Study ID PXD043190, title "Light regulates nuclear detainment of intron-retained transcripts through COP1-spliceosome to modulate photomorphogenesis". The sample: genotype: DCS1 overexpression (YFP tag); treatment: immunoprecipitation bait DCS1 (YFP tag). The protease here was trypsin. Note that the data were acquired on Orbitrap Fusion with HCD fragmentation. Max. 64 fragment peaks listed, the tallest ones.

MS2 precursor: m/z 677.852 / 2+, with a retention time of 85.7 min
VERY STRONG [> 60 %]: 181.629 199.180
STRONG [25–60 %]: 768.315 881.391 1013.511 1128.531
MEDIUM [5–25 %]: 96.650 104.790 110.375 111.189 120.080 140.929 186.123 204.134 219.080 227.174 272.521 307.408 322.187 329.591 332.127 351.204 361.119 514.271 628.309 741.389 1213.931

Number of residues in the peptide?
Residues: 12.

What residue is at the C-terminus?
K (lysine).

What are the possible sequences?
  LLDGNTLNYFGK | 0.99

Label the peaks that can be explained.
  120.080 imm. F
  186.123 y2-H2O
  199.180 a2
  204.134 y2
  227.174 b2
  351.204 y3
  514.271 y4
  628.309 y5
  741.389 y6
  1013.511 y9
  1128.531 y10

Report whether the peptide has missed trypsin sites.
There are none.

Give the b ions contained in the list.
b2.